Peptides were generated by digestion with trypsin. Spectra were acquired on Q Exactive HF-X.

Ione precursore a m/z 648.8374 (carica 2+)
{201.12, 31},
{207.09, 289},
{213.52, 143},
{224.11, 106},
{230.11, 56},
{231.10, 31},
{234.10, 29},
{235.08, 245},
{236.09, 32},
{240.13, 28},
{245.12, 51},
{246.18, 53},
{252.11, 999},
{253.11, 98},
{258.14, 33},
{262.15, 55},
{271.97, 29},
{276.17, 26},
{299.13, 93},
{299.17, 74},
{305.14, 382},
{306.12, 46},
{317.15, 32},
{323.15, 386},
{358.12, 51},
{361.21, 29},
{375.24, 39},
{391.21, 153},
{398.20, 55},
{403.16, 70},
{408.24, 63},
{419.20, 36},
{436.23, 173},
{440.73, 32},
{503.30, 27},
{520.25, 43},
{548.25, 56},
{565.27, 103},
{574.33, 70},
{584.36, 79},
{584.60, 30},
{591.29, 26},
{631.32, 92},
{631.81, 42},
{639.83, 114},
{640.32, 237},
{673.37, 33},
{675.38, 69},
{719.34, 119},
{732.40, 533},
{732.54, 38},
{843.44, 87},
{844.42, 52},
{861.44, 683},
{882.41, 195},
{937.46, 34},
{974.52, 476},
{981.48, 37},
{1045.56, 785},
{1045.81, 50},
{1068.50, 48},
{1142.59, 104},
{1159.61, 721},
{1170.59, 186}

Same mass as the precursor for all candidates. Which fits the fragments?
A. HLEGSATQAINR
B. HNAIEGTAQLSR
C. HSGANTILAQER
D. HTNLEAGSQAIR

Which one? B, HNAIEGTAQLSR.

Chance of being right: 0.99
Peak identities: a2 (224.11), b2-H2O (234.10), b2-NH3 (235.08), y2-NH3 (245.12), b2 (252.11), y2 (262.15), int NAI (299.17), b3-H2O (305.14), b3-NH3 (306.12), b3 (323.15), y3 (375.24), b4-NH3 (419.20), b4 (436.23), y4 (503.30), b5-NH3 (548.25), b5 (565.27), y5 (574.33), precursor-H2O^2+ (639.83), precursor-NH3^2+ (640.32), y6 (675.38), y7 (732.40), y8-H2O (843.44), y8-NH3 (844.42), y8 (861.44), y9 (974.52), y10 (1045.56), y11-NH3 (1142.59), y11 (1159.61)